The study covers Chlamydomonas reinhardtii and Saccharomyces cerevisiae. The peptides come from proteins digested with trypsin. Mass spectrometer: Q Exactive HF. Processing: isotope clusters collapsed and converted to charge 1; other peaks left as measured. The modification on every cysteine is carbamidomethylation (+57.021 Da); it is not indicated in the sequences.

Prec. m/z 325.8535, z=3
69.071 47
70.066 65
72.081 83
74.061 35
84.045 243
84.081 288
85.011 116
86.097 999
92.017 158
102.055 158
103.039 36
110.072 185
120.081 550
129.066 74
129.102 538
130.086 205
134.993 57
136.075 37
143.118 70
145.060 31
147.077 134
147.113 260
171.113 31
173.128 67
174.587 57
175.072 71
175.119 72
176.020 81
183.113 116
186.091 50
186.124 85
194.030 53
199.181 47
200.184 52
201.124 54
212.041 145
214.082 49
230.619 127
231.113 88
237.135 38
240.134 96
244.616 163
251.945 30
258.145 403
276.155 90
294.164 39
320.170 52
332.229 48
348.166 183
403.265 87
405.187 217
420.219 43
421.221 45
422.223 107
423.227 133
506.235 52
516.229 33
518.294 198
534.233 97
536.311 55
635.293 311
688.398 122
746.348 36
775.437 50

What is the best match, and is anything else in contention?
ISSGIDAGKK - very high

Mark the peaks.
147.113 y1 +K; 74.061 y1^2; 332.229 y3 +GK; 403.265 y4 +A; 518.294 y5 +D; 688.398 y7 +GI; 775.437 y8 +S; 201.124 b2 +IS; 129.102 y1-H2O; 130.086 y1-NH3; 423.227 y9-NH3^2; 183.113 b2-H2O; 173.128 a2; 240.134 int. SGI-H2O; 258.145 int. SGI; 84.081 imm. K-NH3; 86.097 imm. L/I

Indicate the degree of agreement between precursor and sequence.
theoretical_mz=325.8538; error=-1.0 ppm.

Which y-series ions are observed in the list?
y1, y3, y4, y5, y7 and y8.